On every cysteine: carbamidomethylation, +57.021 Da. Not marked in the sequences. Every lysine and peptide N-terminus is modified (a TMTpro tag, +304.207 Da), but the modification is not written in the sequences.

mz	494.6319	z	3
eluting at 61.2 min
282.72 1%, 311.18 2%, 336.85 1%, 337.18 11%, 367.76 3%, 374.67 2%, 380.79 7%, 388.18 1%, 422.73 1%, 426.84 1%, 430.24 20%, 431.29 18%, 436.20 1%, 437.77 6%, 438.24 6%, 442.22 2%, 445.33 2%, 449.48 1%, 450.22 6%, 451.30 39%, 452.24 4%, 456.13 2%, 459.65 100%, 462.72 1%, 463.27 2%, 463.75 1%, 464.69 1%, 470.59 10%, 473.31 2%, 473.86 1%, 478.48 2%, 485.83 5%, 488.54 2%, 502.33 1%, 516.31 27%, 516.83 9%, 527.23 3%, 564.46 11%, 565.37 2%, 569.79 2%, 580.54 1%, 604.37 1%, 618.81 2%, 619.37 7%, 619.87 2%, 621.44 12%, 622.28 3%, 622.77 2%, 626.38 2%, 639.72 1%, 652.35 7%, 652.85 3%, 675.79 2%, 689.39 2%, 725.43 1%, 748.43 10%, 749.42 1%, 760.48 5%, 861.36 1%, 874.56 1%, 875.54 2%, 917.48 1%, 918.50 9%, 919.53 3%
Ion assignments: y1 +K at 451.30; y2 +I at 564.46; y3 +G at 621.44; y4 2+ +I at 367.76; b3 +NAE at 619.37; b4 +E at 748.43; b6 +IG at 918.50; b6 2+ at 459.65; b7 2+ +I at 516.31; y1 isotope at 452.24; y2 isotope at 565.37; y3 isotope at 622.28; b4 isotope at 749.42; b6 isotope at 919.53
Proposed sequence: NAEEIGIK, firm, 99%
Modified residues: only the fixed ones
Elemental formula: C53[13C]14H114N12[15N]4O20
Calculated monoisotopic mass: 1480.8746 Da
Backbone bonds with an ion: 5 of 7
Source protein: Uncharacterized protein (KY5_2737, A0A291Q8E5)
Protein positions: 161-168
Organism: Streptomyces formicae
Precursor neutral mass: 1480.874 Da
Order not shown by the fragments: N1-E3

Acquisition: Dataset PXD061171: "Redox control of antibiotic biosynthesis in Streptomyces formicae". The sample derives from Streptomyces formicae. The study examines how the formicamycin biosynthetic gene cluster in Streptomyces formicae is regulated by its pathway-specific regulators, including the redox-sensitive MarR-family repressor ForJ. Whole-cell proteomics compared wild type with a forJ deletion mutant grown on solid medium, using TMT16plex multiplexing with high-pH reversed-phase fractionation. Digestion: trypsin. The mass spectrometer used was Orbitrap Eclipse, with CID as the fragmentation method. Fragment masses are of low resolution, good to about 0.5 m/z.